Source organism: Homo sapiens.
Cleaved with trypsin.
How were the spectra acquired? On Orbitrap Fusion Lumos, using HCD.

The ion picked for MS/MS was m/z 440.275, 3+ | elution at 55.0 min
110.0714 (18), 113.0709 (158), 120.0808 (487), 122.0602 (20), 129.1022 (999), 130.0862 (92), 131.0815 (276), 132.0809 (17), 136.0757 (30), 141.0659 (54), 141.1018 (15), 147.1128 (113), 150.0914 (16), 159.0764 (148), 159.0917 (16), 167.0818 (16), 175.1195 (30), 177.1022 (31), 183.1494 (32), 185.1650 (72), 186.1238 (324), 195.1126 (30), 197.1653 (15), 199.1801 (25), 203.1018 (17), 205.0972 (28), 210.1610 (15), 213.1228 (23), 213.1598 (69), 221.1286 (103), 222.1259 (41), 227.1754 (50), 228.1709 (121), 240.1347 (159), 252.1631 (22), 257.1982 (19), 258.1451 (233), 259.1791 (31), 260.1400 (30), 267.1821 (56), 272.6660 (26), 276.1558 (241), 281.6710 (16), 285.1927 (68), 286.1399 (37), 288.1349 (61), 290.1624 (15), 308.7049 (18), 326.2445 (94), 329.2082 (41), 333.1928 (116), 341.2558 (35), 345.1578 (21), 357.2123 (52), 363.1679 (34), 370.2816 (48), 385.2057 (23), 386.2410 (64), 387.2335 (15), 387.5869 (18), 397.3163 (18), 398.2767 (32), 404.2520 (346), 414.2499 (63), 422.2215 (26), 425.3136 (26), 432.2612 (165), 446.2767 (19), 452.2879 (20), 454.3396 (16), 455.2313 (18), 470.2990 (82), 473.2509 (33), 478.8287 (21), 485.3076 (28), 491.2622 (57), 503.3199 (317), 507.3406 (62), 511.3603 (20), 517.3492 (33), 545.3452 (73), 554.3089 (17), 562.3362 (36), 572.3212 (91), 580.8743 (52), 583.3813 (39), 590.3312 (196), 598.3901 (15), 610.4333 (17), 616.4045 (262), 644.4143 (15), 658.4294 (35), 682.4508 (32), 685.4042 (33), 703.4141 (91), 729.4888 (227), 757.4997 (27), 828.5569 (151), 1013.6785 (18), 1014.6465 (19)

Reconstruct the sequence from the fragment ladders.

The neutral mass is 1317.803 Da for the 3+ precursor at m/z 440.275.

y ladder from the C-terminus, baseline water + proton = 19.018:
y1 147.1128: +128.0950 = K
y2 276.1558: +129.0430 = E
y3 404.2520: +128.0962 = K
y4 503.3199: +99.0679 = V
y5 616.4045: +113.0846 = L/I
y6 729.4888: +113.0843 = L/I
y7 828.5569: +99.0681 = V
y9 1013.6785: +185.1216 = a gap, perhaps G + K
Whole peptide (MH+) minus the last y ion: 305.13 = a stretch that the mass alone does not identify

b ladder, starting at 1.007 for a proton, read from the N-terminus:
b2 159.0764: +158.0691 = a gap, perhaps A + S, or G + T
b4 363.1679: +204.0915 = a gap, perhaps F + G
b5 491.2622: +128.0943 = K
b6 590.3312: +99.0690 = V
b7 703.4141: +113.0829 = L/I

From b 159.0764, y 1013.6785 and the neutral mass: 147.06 = F
From b 363.1679, y 1013.6785 and the neutral mass: 57.03 = G

Result: [gap 158.0691]FGKVLLVKEK, incomplete where a mass is shown. Leu and Ile weigh the same, so both are written L.

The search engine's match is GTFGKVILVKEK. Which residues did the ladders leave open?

- GT: calculated 158.069, observed 158.0691
Total: 1317.802 Da calculated, 1317.803 Da from the precursor.

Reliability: very high
Assigned peaks: 120.0808 is imm(F) | 129.1022 is y1-H2O | 130.0862 is y1-NH3 | 131.0815 is a2 | 141.0659 is b2-H2O | 147.1128 is y1 | 159.0764 is b2 | 177.1022 is int FG-CO | 185.1650 is int VI-CO | 186.1238 is int GK | 199.1801 is int IL-CO | 205.0972 is int FG | 213.1598 is int VI | 227.1754 is int IL | 228.1709 is int KV | 252.1631 is y4²⁺ | 258.1451 is y2-H2O | 276.1558 is y2 | 285.1927 is int GKV | 288.1349 is b3-H2O | 308.7049 is y5²⁺ | 326.2445 is int VIL | 333.1928 is int FGK | 341.2558 is int KVI | 345.1578 is b4-H2O | 357.2123 is int VKE | 363.1679 is b4 | 386.2410 is y3-H2O | 387.5869 is y10³⁺ | 398.2767 is int GKVI | 404.2520 is y3 | 425.3136 is int VILV | 432.2612 is int FGKV | 454.3396 is int KVIL | 470.2990 is int LVKE | 473.2509 is b5-H2O | 478.8287 is y8²⁺ | 485.3076 is y4-H2O | 491.2622 is b5 | 503.3199 is y4 | 507.3406 is y9²⁺ | 562.3362 is a6 | 572.3212 is b6-H2O | 580.8743 is y10²⁺ | 590.3312 is b6 | 598.3901 is y5-H2O | 616.4045 is y5 | 685.4042 is b7-H2O | 703.4141 is b7 | 729.4888 is y6 | 828.5569 is y7 | 1013.6785 is y9